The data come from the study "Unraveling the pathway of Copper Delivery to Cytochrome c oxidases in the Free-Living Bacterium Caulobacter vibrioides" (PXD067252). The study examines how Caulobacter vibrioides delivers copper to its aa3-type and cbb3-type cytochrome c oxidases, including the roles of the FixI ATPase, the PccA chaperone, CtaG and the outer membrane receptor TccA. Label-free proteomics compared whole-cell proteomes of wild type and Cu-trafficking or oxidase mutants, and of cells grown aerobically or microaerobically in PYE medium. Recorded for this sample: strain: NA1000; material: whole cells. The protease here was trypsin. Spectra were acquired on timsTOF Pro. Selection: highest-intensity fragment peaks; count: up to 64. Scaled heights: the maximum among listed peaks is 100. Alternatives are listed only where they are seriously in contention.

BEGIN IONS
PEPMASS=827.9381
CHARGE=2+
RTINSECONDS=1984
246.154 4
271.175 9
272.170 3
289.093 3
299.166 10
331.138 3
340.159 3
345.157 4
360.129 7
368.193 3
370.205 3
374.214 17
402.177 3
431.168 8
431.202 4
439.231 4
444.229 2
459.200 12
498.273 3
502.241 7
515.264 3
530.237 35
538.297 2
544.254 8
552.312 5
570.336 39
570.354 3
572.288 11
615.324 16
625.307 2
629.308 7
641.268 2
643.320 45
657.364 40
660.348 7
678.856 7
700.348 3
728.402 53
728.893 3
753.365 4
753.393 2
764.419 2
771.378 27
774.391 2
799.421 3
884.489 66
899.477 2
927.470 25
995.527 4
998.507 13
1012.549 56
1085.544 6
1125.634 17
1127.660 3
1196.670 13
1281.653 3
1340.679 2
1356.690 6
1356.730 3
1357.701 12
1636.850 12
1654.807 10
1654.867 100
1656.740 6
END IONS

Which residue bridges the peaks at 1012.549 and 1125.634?
A residue mass of 113.084, that of leucine or isoleucine (L/I), matches the observed gap of 113.085.

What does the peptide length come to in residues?
The peptide has 18 residues.

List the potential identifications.
AGAVC(+57.02)AIQGVASPVGAAR
Confidence: firm
Next best: nothing close

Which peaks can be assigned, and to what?
m/z 246.154: y2
m/z 271.175: a4
m/z 299.166: b4
m/z 345.157: internal C(+57.02)AI
m/z 370.205: internal AIQG
m/z 374.214: y4
m/z 402.177: internal AVC(+57.02)A
m/z 431.202: a5
m/z 444.229: internal VC(+57.02)AI
m/z 459.200: b5
m/z 502.241: a6
m/z 530.237: b6
m/z 570.336: y6
m/z 615.324: a7
m/z 625.307: b7-H2O
m/z 643.320: b7
m/z 657.364: y7
m/z 678.856: y14 2+
m/z 728.402: y8
m/z 753.365: b8-H2O
m/z 771.378: b8
m/z 884.489: y10
m/z 899.477: a10
m/z 927.470: b10
m/z 995.527: y11-NH3
m/z 998.507: b11
m/z 1012.549: y11
m/z 1085.544: b12
m/z 1125.634: y12
m/z 1196.670: y13
m/z 1281.653: b14
m/z 1356.690: y14
m/z 1654.867: prec